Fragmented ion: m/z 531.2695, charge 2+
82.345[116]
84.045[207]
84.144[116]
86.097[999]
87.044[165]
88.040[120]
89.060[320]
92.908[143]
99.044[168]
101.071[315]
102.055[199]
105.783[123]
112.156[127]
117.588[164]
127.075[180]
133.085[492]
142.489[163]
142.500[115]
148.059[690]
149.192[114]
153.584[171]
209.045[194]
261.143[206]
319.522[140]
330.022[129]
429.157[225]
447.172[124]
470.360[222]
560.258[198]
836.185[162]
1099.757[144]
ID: TDETLIQLE
Confidence: 99%
Competing matches: none
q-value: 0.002; From protein: Pyruvate carboxylase subunit B (pycB, A0A0K2G978); Protein positions: 643-651; Species: Nitrospira moscoviensis; Observed mass: 1060.524 Da; Order not fixed by the main ion series: T1-T4, I6-Q7
Fragment ions: 148.06 -> y(1); 261.14 -> y(2); 447.17 -> b(4); 560.26 -> b(5); 429.16 -> b(4)-H2O; 84.05 -> Imm-E-H2O; 86.10 -> Imm-L/I; 88.04 -> Imm-D; 101.07 -> Imm-Q; 102.06 -> Imm-E

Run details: The sample was obtained from Nitrospira moscoviensis. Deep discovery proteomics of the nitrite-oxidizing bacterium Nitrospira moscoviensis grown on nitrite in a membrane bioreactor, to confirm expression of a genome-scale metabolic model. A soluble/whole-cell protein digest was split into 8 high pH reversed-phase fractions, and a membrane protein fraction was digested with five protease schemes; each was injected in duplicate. Peptides were generated by digestion with trypsin. The mass spectrometer was Q Exactive.